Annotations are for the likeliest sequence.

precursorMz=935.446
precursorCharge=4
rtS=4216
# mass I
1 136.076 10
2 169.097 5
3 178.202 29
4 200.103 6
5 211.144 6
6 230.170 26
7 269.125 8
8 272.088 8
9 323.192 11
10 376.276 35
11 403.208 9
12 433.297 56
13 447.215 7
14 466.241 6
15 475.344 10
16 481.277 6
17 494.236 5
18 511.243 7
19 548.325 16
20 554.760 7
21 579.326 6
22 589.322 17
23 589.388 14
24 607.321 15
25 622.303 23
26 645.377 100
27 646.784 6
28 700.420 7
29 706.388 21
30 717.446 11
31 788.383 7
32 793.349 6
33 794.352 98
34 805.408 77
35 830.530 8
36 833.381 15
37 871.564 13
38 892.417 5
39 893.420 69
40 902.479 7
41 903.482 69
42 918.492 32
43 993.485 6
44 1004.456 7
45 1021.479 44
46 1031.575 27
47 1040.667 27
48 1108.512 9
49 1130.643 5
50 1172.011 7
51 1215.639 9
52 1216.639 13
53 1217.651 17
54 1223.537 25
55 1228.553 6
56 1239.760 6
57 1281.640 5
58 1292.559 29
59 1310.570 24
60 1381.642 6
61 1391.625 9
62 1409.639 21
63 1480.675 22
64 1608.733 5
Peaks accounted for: 376.276 y1 +K[TMT6plex]; 433.297 y2 +G; 548.325 y3 +D; 645.377 y4 +P; 323.192 y4^2+; 805.408 y5 +C[Carbamidomethyl]; 403.208 y5^2+; 918.492 y6 +I; 1031.575 y7 +L; 1130.643 y8 +V; 622.303 b3 +[TMT6plex]-NYD; 794.352 b5 +GD; 893.420 b6 +V; 1021.479 b7 +Q; 1108.512 b8 +S; 1223.537 b9 +D; 1310.570 b10 +S; 1409.639 b11 +V; 1480.675 b12 +A; 1608.733 b13 +Q; 788.383 y5-NH3; 1004.456 b7-NH3; 1292.559 b10-H2O; 1391.625 b11-H2O; 993.485 a7; 1381.642 a11; 200.103 int AQ; 136.076 imm. Y; 230.170 cleaved tag
Matches:
1. [TMT6plex]-NYDGDVQSDSVAQGYGSLGMM[Oxidation]TSVLIC[Carbamidomethyl]PDGK[TMT6plex] 0.50
2. [TMT6plex]-NYDGDVQSDSVAQGYGSLGM[Oxidation]MTSVLIC[Carbamidomethyl]PDGK[TMT6plex] 0.50
Too few site-determining ions to place the modification firmly.
Source protein: Isocitrate dehydrogenase [NADP] cytoplasmic (Idh1, O88844) | Protein positions: 271-301 | Taxon: Mus musculus

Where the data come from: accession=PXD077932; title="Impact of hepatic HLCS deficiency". Organism of origin: Mus musculus. Sample conditions: run type: fraction series; material: liver; genotype: Hlcs floxed; time: 24 h fasted; tmt mix: eGFP-injected control and iCre-injected Hlcs liver knockout; fraction: 4. Proteins were subjected to digestion with trypsin. Spectra from Orbitrap Fusion Lumos, fragmentation method HCD.